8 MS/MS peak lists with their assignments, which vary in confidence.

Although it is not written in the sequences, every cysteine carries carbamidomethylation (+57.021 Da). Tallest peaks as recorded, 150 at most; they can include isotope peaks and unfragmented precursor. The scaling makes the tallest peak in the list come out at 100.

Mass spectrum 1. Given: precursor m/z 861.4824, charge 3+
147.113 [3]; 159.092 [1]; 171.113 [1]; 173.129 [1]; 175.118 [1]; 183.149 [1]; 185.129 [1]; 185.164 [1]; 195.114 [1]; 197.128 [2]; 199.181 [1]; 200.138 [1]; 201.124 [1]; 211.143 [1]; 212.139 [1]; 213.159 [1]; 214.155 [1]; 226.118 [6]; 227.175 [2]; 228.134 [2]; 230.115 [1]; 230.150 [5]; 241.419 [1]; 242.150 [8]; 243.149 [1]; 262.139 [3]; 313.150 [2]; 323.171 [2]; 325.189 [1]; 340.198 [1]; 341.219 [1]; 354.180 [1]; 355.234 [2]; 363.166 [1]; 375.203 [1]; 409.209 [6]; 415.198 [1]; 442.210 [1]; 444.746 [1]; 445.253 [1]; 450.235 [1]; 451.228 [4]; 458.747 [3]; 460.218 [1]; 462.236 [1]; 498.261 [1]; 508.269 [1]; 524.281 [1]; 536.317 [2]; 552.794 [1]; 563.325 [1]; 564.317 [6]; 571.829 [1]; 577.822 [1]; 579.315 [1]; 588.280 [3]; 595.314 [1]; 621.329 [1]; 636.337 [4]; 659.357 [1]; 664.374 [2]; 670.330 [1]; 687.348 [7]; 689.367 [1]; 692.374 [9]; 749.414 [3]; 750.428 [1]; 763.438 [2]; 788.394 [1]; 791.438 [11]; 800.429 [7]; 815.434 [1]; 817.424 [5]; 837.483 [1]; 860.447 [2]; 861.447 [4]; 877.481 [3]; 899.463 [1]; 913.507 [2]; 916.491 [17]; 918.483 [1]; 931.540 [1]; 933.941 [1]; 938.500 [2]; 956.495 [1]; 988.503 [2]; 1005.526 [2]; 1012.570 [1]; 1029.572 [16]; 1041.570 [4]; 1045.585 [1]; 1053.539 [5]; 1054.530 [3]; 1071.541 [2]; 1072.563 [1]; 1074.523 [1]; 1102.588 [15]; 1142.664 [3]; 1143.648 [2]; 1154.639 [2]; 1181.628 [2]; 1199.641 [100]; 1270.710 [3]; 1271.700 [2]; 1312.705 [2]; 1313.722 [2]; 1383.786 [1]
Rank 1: TKPQSFQVILQLPPQQLGAVFDK
Est. probability: 99%
Modified residues: none | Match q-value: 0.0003 | Residues whose order the peaks leave open: T1-K2, P3-Q4, S5-F6
Assignments:
  147.113 y1
  262.139 y2
  409.209 y3
  508.269 y4
  579.315 y5
  636.337 y6
  749.414 y7
  877.481 y8
  1005.526 y9
  1102.588 y10
  1199.641 y11
  1312.705 y12
  230.150 b2
  228.134 b4^2
  689.367 b6
  817.424 b7
  916.491 b8
  458.747 b8^2
  1029.572 b9
  1142.664 b10
  571.829 b10^2
  1270.710 b11
  1383.786 b12
  988.503 y9-NH3
  1181.628 y11-H2O
  1012.570 y18-NH3^2
  212.139 b2-H2O
  524.281 b5-H2O
  899.463 b8-NH3
  450.235 b8-NH3^2
  563.325 b10-NH3^2
  171.113 int LG
  183.149 int LP-CO
  185.164 int VI-CO
  195.114 int PP
  199.181 int IL-CO
  211.143 int LP
  213.159 int VI
  214.155 int LQ-CO
  226.118 int PQ
  227.175 int IL
  242.150 int LQ
  313.150 int PQS
  323.171 int PPQ
  341.219 int QVI
  355.234 int ILQ
  363.166 int QSF
  375.203 int FQV
  451.228 int PPQQ
  460.218 int PQSF
  462.236 int SFQV
  564.317 int PPQQL
  588.280 int PQSFQ
  687.348 int PQSFQV

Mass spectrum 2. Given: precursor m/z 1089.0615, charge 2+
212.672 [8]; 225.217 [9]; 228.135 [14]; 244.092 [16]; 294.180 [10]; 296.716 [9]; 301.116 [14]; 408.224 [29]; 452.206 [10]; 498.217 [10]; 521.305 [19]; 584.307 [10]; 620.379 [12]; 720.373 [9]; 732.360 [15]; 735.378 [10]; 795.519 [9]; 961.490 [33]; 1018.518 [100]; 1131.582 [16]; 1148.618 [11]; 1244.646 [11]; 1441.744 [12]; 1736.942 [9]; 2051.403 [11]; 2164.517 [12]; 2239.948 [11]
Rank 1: ATNEGLSLM[+15.9949]LIGPEDVINFK
Est. probability: 90%
Modified residues: oxidation on M9 | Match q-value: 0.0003 | Residues whose order the peaks leave open: A1-L10, P13-D15, F19-K20
Assignments:
  294.180 y2
  408.224 y3
  521.305 y4
  620.379 y5
  961.490 y8
  1018.518 y9
  1131.582 y10
  228.135 int IN
  244.092 int NE

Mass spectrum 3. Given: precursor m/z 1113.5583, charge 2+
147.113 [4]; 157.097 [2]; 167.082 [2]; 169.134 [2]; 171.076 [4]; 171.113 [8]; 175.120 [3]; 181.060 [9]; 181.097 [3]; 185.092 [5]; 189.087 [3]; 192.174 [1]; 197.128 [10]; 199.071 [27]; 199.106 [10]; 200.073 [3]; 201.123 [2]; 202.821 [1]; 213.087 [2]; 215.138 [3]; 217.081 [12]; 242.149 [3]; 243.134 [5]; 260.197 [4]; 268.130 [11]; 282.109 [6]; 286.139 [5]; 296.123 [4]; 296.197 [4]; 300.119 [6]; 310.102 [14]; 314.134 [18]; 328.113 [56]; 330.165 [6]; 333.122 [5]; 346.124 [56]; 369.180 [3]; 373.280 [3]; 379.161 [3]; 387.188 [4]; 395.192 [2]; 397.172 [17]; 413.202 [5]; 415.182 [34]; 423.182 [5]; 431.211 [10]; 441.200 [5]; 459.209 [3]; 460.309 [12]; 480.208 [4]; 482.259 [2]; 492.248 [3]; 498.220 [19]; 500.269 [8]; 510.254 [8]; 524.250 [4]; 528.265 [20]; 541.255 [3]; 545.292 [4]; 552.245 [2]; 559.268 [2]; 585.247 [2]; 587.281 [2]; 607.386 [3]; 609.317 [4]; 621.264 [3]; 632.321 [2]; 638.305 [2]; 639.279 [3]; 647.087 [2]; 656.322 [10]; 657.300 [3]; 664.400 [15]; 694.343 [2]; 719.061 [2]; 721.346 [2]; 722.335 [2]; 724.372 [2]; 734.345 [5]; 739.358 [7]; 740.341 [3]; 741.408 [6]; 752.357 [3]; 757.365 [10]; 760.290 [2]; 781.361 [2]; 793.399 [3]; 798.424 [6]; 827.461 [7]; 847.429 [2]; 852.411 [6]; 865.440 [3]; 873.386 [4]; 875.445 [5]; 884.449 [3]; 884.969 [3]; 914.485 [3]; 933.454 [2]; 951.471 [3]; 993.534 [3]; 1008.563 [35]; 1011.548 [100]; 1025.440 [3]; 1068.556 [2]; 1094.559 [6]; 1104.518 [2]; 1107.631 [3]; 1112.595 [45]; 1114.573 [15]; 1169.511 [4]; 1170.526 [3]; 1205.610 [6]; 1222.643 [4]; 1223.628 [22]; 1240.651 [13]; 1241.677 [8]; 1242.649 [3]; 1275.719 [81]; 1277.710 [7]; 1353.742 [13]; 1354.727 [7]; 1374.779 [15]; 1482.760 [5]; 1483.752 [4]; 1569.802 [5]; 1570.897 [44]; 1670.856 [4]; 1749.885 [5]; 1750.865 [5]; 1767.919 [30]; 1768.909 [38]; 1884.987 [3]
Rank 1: ESEIPTSEIQTPSYGFSLLK
Est. probability: 99%
Modified residues: none | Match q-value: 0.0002 | Residues whose order the peaks leave open: E1-S2, Q10-T11
Assignments:
  147.113 y1
  260.197 y2
  373.280 y3
  460.309 y4
  607.386 y5
  664.400 y6
  827.461 y7
  914.485 y8
  1011.548 y9
  1240.651 y11
  1353.742 y12
  1482.760 y13
  1569.802 y14
  1670.856 y15
  1767.919 y16
  884.449 y16^2
  217.081 b2
  346.124 b3
  459.209 b4
  657.300 b6
  873.386 b8
  993.534 y9-H2O
  1222.643 y11-H2O
  1223.628 y11-NH3
  1749.885 y16-H2O
  1750.865 y16-NH3
  875.445 y16-H2O^2
  199.071 b2-H2O
  328.113 b3-H2O
  441.200 b4-H2O
  189.087 a2
  431.211 a4
  157.097 int PS-CO
  167.082 int PS-H2O
  171.113 int PT-CO
  181.097 int PT-H2O
  185.092 int PS
  199.106 int PT
  201.123 int SL
  215.138 int EI-CO
  242.149 int IQ
  243.134 int EI
  268.130 int PTS-H2O
  286.139 int PTS
  330.165 int SEI
  415.182 int PTSE
  528.265 int PTSEI
  552.245 int PSYGF
  639.279 int PSYGFS
  656.322 int PTSEIQ
  200.073 b2-H2O isotope
  1483.752 y13 isotope
  1768.909 y16 isotope

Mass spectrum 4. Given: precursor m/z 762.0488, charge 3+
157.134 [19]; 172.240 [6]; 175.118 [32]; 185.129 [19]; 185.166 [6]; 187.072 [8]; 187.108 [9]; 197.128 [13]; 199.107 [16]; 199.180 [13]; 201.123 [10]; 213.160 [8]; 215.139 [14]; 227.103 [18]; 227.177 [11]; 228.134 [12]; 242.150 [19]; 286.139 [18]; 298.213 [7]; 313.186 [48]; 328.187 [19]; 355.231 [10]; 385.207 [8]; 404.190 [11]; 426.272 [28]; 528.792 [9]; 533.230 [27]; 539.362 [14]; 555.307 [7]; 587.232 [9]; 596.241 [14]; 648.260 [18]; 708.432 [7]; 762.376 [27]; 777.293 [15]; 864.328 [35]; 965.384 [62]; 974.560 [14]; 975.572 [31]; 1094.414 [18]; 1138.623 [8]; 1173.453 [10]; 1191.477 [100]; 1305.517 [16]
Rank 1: ALQLILDVLNPETSEDENDR
Est. probability: 99%
Modified residues: none | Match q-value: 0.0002 | Residues whose order the peaks leave open: A1-L2, L6-L9, N18-D19
Assignments:
  175.118 y1
  404.190 y3
  533.230 y4
  648.260 y5
  777.293 y6
  864.328 y7
  965.384 y8
  1094.414 y9
  1191.477 y10
  596.241 y10^2
  1305.517 y11
  185.129 b2
  313.186 b3
  426.272 b4
  539.362 b5
  1173.453 y10-H2O
  587.232 y10-H2O^2
  157.134 a2
  185.166 int VL-CO
  199.107 int PE-CO
  199.180 int LI-CO
  213.160 int VL
  227.103 int PE
  227.177 int LI
  228.134 int LN
  242.150 int LQ
  328.187 int LDV
  355.231 int LQL

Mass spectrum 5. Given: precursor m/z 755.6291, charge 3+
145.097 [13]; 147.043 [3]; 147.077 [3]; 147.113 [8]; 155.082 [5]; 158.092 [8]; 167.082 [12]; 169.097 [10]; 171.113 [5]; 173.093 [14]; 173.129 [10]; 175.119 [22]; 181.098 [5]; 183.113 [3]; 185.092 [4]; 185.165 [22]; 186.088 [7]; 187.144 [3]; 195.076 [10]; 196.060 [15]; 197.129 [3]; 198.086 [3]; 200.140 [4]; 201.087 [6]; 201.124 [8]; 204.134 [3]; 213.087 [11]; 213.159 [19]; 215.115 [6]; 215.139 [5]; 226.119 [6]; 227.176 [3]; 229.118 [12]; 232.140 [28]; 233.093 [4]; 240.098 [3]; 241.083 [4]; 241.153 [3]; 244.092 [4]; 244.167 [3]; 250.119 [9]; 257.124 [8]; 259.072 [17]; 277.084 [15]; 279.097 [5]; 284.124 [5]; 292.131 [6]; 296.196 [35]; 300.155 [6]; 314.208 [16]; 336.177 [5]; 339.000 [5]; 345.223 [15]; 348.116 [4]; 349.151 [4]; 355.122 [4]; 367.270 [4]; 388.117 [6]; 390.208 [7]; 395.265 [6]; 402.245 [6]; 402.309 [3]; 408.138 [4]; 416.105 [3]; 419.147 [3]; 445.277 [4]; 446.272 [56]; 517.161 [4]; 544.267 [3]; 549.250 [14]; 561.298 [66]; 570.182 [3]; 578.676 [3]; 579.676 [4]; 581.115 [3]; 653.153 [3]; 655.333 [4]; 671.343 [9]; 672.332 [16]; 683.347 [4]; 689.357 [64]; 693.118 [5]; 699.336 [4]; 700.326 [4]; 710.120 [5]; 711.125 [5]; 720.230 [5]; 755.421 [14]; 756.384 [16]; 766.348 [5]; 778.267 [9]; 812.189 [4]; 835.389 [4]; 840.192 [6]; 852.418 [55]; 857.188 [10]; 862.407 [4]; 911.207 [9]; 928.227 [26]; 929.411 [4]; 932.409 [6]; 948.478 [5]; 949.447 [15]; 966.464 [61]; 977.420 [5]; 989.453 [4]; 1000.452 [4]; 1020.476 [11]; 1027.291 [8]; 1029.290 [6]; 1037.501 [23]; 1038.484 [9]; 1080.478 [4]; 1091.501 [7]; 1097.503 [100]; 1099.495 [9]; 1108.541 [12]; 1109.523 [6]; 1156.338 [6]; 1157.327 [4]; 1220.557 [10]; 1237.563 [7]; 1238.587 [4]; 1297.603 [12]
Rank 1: CCEDGM[+15.9949]RENPM[+15.9949]RFSCQR
Est. probability: 60%
Assignments:
  175.119 y1
  1000.452 y7
  1097.503 y8
  549.250 y8^2
  158.092 y1-NH3
  835.389 y6-H2O
  1080.478 y8-NH3

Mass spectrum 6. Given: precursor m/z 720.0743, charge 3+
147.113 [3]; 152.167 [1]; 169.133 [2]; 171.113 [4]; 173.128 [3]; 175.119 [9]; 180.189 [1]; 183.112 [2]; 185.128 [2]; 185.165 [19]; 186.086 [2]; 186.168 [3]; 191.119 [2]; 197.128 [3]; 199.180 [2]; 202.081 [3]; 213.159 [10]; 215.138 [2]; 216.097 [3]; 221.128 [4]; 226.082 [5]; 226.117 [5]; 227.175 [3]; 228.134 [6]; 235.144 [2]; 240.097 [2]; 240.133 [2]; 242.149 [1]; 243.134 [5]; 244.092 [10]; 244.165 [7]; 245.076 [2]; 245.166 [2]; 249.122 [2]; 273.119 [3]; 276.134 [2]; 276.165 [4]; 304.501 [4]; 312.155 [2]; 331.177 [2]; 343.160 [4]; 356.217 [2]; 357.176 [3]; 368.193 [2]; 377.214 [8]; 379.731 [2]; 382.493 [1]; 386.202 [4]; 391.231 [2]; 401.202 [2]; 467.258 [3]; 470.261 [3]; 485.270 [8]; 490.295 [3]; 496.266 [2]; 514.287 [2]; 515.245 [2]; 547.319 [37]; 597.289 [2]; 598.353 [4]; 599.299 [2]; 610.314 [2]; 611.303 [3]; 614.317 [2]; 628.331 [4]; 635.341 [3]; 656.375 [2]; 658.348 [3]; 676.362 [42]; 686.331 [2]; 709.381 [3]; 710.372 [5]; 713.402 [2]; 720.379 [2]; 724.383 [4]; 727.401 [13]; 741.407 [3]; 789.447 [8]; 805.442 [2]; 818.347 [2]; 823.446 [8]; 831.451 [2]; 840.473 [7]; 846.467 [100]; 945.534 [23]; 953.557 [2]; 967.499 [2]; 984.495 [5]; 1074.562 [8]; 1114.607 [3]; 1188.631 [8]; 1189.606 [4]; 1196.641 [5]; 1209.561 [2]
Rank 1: QVLILGLRRCCLWTELK
Est. probability: 45%
Runners-up: TGAVGDLVIIGDRQLSKGTTR with an M+1 precursor, 5%
Assignments, assuming the first:
  147.113 y1
  490.295 y4
  676.362 y5
  789.447 y6
  228.134 b2
  658.348 y5-H2O

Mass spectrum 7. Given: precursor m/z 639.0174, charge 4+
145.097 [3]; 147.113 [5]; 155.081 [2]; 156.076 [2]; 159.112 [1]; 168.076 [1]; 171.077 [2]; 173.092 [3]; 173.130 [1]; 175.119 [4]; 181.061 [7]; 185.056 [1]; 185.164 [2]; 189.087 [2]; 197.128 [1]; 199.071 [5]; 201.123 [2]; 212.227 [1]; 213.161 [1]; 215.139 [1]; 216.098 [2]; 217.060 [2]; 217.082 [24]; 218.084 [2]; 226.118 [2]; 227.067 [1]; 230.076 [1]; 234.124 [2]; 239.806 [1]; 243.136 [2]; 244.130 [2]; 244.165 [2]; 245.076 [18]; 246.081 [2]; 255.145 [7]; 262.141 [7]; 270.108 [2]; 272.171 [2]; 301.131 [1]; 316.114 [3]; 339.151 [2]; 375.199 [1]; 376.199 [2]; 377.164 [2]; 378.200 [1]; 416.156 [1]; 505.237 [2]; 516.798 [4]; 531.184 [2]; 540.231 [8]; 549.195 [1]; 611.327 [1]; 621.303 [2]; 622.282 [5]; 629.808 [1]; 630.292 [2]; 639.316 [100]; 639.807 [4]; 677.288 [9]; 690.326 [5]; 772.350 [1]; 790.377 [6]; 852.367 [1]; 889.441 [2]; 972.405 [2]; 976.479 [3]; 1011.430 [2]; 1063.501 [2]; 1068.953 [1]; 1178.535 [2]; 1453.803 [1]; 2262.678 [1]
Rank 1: DEATDGGGDNKEGEDSSVIHYDDK
Est. probability: 99%
Modified residues: none | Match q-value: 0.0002 | Residues whose order the peaks leave open: D1-E2, G6-E14
Assignments:
  147.113 y1
  262.141 y2
  377.164 y3
  189.087 y3^2
  540.231 y4
  677.288 y5
  339.151 y5^2
  790.377 y6
  889.441 y7
  976.479 y8
  1063.501 y9
  1178.535 y10
  1011.430 y19^2
  1068.953 y20^2
  245.076 b2
  316.114 b3
  244.130 y2-H2O
  227.067 b2-H2O
  217.082 a2
  145.097 int AT-CO
  155.081 int AT-H2O
  173.092 int AT
  185.164 int VI-CO
  213.161 int VI
  230.076 int DN
  301.131 int HY
  416.156 int HYD
  531.184 int HYDD
  218.084 a2 isotope
  246.081 b2 isotope

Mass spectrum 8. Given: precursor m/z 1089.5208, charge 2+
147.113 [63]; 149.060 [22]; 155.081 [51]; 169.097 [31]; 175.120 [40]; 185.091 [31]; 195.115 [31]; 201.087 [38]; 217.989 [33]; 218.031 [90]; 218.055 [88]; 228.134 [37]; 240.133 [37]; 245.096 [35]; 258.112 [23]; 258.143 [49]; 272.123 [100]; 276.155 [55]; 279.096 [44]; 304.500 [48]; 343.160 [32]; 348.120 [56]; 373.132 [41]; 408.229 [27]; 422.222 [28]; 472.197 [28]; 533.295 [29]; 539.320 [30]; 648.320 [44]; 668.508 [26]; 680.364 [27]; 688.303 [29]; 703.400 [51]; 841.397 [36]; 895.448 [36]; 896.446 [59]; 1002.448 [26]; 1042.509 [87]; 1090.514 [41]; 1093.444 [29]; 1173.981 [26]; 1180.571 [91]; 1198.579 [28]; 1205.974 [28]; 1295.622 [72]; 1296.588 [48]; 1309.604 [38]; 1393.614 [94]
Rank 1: GDVAEGDLIEHFSQFGTVEK
Est. probability: 90%
Modified residues: none | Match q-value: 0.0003 | Residues whose order the peaks leave open: G1-V3, G6-H11, S13-Q14, G16-V18
Assignments:
  147.113 y1
  276.155 y2
  533.295 y5
  680.364 y6
  895.448 y8
  1042.509 y9
  272.123 b3
  343.160 b4
  472.197 b5
  258.143 y2-H2O
  373.132 int AEGD

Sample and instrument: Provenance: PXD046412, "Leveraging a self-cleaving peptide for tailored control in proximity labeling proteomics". The biological source of the sample is Homo sapiens. Digested with trypsin. MS/MS acquired on Q Exactive HF. The peak lists were processed by MaxQuant, which moves fragments of known charge to their 1+ m/z.